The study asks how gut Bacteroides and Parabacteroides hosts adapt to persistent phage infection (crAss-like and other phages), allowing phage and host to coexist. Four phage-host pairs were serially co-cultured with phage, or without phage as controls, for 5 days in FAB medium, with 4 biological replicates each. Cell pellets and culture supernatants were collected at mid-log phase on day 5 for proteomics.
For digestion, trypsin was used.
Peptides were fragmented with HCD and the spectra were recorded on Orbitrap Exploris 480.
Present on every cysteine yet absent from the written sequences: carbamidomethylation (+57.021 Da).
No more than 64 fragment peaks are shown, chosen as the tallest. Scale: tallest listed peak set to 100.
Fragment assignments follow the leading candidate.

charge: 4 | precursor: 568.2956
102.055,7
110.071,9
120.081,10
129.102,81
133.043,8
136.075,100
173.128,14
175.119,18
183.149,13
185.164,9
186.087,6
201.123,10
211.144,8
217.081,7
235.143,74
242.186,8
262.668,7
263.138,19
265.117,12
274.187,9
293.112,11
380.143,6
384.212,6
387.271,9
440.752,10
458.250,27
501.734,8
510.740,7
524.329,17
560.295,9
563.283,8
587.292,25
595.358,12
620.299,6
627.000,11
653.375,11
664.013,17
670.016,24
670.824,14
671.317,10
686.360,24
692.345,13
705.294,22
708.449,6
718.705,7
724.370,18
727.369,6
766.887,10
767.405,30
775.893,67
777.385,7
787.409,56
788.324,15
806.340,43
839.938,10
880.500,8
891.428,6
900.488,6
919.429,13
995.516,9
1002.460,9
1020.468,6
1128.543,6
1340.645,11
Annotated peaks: E immonium (102.055), H immonium (110.071), Y immonium (136.075), int(SL-CO) (173.128), y1 (175.119), int(PL-CO) (183.149), int(SL) (201.123), int(PL) (211.144), int(ES) (217.081), a2 (235.143), int(LK) (242.186), y4(2+) (262.668), b2 (263.138), int(YE-CO) (265.117), y2 (274.187), int(YE) (293.112), int(YES) (380.143), y6(2+) (384.212), y3 (387.271), y7(2+) (440.752), y4 (524.329), y14(3+) (560.295), y10(2+) (620.299), y16(3+) (627.000), y5 (653.375), y17(3+) (670.016), y11(2+) (670.824), y18(3+) (724.370), y12(2+) (727.369), y13-H2O(2+) (766.887), y6 (767.405), y13(2+) (775.893), y14(2+) (839.938), y7 (880.500), y8 (995.516), y11 (1340.645)
Peptide: VYESLKPLTDEDLNEHIVR
Est. probability: 0.99
Mods: none | Chemical formula: C100H160N26O34 | Error: -2.5 ppm | Matched intensity: 57% | Protein: Glucose-6-phosphate 1-dehydrogenase (zwf, A0A139KYW3) | Residues: 275-293 | Species: Bacteroides intestinalis | Order not fixed by the main ion series: S4-L5, D10-E11
Further peaks fit a co-eluting peptide: RFNDGDTITVEPWR, charge 3, m/z 569.28; its peaks: y3 (458.250), y4 (587.292), y5 (686.360), b6 (705.294), y6 (787.409), b7 (806.340), y7 (900.488), b8 (919.429), b9 (1020.468)